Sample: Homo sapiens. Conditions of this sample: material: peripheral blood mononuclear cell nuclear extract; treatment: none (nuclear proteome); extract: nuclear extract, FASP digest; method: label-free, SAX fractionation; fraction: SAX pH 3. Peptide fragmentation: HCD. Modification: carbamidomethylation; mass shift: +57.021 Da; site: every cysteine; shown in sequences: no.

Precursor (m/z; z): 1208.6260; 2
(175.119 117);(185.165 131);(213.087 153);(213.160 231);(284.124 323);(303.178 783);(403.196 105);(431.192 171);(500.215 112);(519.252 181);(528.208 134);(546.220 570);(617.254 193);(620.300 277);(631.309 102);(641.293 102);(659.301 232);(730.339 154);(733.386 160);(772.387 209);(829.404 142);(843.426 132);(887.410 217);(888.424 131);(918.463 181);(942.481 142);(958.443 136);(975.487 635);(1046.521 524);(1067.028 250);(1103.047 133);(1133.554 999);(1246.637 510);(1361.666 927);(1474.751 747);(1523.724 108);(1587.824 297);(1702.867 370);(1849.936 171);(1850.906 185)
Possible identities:
#1 IVAPDAFDIIDLSAGGQLTTDQR (99%)
Formula: C105H170N28O37
Calculated mass: 2415.2282 Da
Precursor error: +3.8 ppm
Share of listed intensity explained: 81%
From protein: Ras GTPase-activating-like protein IQGAP1 (IQGAP1, P46940)
Location: 1200-1222
Observed mass: 2415.237 Da
Assigned peaks:
- 175.12: y(1)
- 303.18: y(2)
- 519.25: y(4)
- 620.30: y(5)
- 733.39: y(6)
- 918.46: y(8)
- 975.49: y(9)
- 1046.52: y(10)
- 1133.55: y(11)
- 1246.64: y(12)
- 1361.67: y(13)
- 1474.75: y(14)
- 1587.82: y(15)
- 1702.87: y(16)
- 1849.94: y(17)
- 1067.03: y(20)++
- 213.16: b(2)
- 829.40: b(8)
- 843.43: y(7)-H2O
- 185.17: a(2)
- 213.09: int(PD)
- 284.12: int(APD)
- 431.19: int(PDAF)
- 546.22: int(PDAFD)
- 659.30: int(PDAFDI)